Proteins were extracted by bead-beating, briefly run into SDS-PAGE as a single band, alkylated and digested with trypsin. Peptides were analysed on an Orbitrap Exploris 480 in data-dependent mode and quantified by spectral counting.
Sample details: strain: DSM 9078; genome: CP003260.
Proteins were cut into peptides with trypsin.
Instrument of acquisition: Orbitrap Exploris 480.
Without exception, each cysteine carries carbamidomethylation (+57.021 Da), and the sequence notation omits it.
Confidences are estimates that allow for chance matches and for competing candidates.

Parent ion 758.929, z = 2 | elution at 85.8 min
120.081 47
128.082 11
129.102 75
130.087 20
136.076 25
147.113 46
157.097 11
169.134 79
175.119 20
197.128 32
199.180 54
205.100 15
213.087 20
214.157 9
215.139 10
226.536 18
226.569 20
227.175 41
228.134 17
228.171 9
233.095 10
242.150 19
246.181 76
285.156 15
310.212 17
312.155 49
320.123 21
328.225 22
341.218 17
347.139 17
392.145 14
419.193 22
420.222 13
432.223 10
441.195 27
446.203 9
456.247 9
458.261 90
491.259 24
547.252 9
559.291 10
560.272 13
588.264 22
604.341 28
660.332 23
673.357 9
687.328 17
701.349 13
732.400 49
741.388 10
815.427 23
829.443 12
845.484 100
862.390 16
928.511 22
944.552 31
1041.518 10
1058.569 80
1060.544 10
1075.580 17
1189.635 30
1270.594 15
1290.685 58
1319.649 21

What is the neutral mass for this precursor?
By the relation M = (m/z − 1.00728) × 2, M is 1515.843 Da.

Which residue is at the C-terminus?
R, that is, arginine.

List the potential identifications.
ILTMNVLQIASGTR - almost certain, 99%

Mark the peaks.
m/z 175.119: y1
m/z 199.180: a2
m/z 227.175: b2
m/z 310.212: b3-H2O
m/z 328.225: b3
m/z 341.218: int. VLQ
m/z 347.139: int. TMN
m/z 420.222: y4
m/z 446.203: int. TMNV
m/z 491.259: y5
m/z 604.341: y6
m/z 732.400: y7
m/z 845.484: y8
m/z 944.552: y9
m/z 1189.635: y11
m/z 1290.685: y12

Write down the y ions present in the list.
y1, y4, y5, y6, y7, y8, y9, y11 and y12.

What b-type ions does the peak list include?
b2 and b3.